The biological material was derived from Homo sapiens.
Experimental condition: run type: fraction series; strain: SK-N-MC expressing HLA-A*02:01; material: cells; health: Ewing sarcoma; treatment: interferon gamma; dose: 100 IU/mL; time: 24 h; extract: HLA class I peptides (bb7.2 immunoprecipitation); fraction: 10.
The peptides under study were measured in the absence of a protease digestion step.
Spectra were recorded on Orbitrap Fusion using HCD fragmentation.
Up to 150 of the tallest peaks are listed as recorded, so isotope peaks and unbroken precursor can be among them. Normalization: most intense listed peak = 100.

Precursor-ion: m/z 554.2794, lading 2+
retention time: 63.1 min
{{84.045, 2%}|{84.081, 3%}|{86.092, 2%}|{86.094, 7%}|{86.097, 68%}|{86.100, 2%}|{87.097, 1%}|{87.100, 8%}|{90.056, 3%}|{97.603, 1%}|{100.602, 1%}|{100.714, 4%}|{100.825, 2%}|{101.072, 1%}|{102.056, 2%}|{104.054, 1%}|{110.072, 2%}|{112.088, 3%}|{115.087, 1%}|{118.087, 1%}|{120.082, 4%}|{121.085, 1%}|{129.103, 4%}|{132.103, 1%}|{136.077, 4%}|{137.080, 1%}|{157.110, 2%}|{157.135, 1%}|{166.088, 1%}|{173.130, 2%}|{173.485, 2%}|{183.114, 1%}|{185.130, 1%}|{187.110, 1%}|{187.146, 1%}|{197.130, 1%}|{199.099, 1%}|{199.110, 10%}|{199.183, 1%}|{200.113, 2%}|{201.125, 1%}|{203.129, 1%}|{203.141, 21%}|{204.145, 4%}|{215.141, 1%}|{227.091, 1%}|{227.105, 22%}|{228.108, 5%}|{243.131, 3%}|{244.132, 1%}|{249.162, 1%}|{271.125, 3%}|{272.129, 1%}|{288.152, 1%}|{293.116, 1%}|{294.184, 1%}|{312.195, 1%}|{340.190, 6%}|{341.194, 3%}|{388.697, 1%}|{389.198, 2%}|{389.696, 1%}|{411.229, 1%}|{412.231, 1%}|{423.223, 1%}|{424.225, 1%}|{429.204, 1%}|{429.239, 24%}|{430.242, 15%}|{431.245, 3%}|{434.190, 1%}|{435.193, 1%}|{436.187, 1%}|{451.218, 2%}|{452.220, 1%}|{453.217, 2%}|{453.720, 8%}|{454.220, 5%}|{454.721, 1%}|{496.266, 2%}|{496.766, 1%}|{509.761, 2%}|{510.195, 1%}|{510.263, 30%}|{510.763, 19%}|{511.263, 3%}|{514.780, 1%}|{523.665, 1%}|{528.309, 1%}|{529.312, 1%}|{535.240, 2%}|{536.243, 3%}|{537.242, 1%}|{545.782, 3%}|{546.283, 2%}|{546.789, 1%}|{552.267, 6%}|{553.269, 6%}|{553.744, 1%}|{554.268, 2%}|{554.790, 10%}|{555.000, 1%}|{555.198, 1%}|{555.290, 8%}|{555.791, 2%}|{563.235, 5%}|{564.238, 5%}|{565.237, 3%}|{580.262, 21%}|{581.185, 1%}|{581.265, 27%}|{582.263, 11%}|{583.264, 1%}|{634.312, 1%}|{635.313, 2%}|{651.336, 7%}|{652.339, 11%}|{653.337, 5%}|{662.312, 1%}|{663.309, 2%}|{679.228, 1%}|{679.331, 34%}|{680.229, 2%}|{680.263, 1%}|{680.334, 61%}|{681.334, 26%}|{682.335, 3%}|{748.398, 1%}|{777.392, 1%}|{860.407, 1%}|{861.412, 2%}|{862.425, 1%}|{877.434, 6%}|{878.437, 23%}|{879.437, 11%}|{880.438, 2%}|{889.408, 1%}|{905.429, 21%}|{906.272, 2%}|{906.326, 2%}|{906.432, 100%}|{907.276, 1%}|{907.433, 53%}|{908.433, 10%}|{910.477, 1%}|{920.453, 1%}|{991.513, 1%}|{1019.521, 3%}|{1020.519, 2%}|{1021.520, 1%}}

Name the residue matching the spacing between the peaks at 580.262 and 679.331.
A gap of 99.069 fits valine (V), residue mass 99.068.

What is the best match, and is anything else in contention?
RMYEVPELA, probability 0.99

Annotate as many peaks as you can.
y1 at 90.06, y2 at 203.14, y4 at 429.24, y5 at 528.31, b2 at 288.15, b3 at 451.22, b4 at 580.26, b5 at 679.33, b6(2+) at 388.70, b7 at 905.43, b7(2+) at 453.22, b8(2+) at 509.76, y2-H2O at 185.13, y4-H2O at 411.23, b2-NH3 at 271.13, b3-NH3 at 434.19, b4-NH3 at 563.24, a3 at 423.22, a4 at 552.27, a5 at 651.34, a7 at 877.43, int. PEL at 340.19, E-H2O immonium at 84.05, L/I immonium at 86.10, E immonium at 102.06, M immonium at 104.05, R-NH3 immonium at 112.09, Y immonium at 136.08, L/I immonium iso1 at 87.10, Y immonium iso1 at 137.08, y2 iso1 at 204.15, b2-NH3 iso1 at 272.13, y4 iso1 at 430.24, y4 iso2 at 431.25

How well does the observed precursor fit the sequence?
Computed m/z 554.2788, giving +1.1 ppm error.

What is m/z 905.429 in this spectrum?
That peak, m/z 905.429, is b7: the first 7 residues (RMYEVPE), charge 1+.

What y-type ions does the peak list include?
y1, y2, y4 and y5.